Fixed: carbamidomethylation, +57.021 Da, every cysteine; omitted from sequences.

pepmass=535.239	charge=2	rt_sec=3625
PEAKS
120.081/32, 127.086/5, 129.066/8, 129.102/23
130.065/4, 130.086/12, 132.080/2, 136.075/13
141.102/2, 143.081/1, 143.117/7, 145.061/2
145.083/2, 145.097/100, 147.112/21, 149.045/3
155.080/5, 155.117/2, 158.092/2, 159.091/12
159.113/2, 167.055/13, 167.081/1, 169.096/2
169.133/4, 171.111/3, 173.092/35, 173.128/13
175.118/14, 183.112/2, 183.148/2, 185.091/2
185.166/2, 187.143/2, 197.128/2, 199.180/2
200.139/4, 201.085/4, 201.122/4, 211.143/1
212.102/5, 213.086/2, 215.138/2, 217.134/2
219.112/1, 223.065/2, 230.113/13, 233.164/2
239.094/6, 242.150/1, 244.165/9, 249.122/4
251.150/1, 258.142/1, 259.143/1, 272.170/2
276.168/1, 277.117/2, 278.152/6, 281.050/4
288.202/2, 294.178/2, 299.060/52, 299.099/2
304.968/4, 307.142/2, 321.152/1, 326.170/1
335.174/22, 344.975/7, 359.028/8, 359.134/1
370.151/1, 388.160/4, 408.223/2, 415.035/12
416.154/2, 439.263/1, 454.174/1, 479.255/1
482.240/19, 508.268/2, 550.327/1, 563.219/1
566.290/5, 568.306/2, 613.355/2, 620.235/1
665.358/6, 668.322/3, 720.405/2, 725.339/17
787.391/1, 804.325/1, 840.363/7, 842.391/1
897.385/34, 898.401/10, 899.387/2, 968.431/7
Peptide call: TAGN(+0.98)GWFGMK - 0.99
Monoisotopic mass: 1068.4699 Da
From protein: Deoxynucleotidyltransferase terminal-interacting protein 2 (Dnttip2, Q8R2M2)
Location: 642-651
Measured neutral mass: 1068.463 Da
Residues the ladder does not order: none
Peak identities: 120.081 (imm F), 129.066 (int AG), 129.102 (y1-H2O), 130.086 (y1-NH3), 145.097 (a2), 147.112 (y1), 155.080 (b2-H2O), 159.091 (imm W), 173.092 (b2), 212.102 (b3-H2O), 230.113 (b3), 278.152 (y2), 335.174 (y3), 359.134 (int N(+0.98)GW), 416.154 (int GN(+0.98)GW), 482.240 (y4), 668.322 (y5), 725.339 (y6), 840.363 (y7), 897.385 (y8), 968.431 (y9)

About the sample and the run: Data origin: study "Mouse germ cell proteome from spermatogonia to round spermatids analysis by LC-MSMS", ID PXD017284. Organism of origin: Mus musculus. The sample: material: male germ cells; fraction: fraction 3. The peptides come from proteins digested with trypsin. Fragmentation was carried out by HCD, with Q Exactive HF as the instrument.